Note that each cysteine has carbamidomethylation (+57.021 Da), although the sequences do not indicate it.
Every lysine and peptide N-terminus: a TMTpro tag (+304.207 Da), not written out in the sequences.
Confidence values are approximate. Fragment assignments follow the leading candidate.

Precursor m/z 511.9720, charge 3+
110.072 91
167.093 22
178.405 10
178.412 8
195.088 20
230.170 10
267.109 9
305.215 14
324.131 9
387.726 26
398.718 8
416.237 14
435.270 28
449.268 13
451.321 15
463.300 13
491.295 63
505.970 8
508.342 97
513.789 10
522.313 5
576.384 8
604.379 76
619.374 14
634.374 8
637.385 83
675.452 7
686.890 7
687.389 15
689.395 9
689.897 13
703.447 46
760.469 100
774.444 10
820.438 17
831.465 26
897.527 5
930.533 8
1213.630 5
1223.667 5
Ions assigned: 451.321 [y1 +K] | 508.342 [y2 +G] | 637.385 [y3 +E] | 774.444 [y4 +H] | 387.726 [y4^2] | 831.465 [y5 +G] | 416.237 [y5^2] | 930.533 [y6 +V] | 522.313 [y7^2 +L] | 491.295 [b1 +W] | 604.379 [b2 +L] | 703.447 [b3 +V] | 760.469 [b4 +G] | 897.527 [b5 +H] | 449.268 [b5^2] | 513.789 [b6^2 +E] | 619.374 [y3-H2O] | 463.300 [a1] | 576.384 [a2] | 675.452 [a3] | 505.970 [p-H2O^3] | 167.093 [internal GH-CO] | 195.088 [internal GH] | 267.109 [internal HE] | 324.131 [internal GHE] | 110.072 [immonium H] | 305.215 [cleaved tag]
Peptide: WLVGHEGK
Conf.: firm
Mods: only the fixed ones | Elemental formula: C59[13C]14H114N14[15N]4O17 | Precursor mass error: -1.2 ppm | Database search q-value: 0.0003 | Protein: Nardilysin (NRDC, O43847) | Position in protein: 463-470

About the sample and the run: The biological material was derived from Homo sapiens. Experimental condition: strain: HCT116; material: cell lysate; extract: soluble fraction after 48-58 °C heat gradient; multiplexed treatments: water control, O-acetyl-ADP-ribose, ADP-ribose, nicotinamide, NAD, AMP (1 mM each). Protease used: trypsin. The spectra come from Orbitrap Fusion Lumos, and fragmentation was by HCD.